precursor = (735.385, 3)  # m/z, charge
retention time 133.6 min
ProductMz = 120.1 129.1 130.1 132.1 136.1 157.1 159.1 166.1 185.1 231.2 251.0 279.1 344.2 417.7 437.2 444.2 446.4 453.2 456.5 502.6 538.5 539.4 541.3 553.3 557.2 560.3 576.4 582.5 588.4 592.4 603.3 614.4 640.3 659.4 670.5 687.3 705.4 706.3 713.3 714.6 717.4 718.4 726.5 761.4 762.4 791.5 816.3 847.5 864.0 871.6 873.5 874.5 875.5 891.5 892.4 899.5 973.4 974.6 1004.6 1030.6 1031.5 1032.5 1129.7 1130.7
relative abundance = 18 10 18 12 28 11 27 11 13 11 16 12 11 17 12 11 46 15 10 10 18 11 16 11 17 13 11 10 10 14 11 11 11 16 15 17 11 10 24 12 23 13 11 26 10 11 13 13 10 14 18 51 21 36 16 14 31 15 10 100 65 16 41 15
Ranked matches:
1. QQSFTIEGLAVGVIRN(deam)GDWL, 90%
Modified residues: deamidation on N16
Formula: C99H154N26O31
Matched intensity: 49%
Order not shown by the fragments: Q1-S3, F4-I6, E7-G8, R15-W19
Peak annotations: 132.1 y1; 761.4 y6; 874.5 y7; 973.4 y8; 1030.6 y9; 1129.7 y10; 344.2 b3; 705.4 b6; 891.5 b8; 446.4 b8(2+); 1004.6 b9; 538.5 b10(2+); 791.5 b15-H2O(2+); 120.1 immonium F; 159.1 immonium W; 762.4 y6+i; 875.5 y7+i; 892.4 b8+i; 1031.5 y9+i; 1130.7 y10+i

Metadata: The proteins had been digested by trypsin. Acquisition details: instrument Orbitrap Fusion, fragmentation HCD. Fragment masses are of low resolution, good to about 0.5 m/z.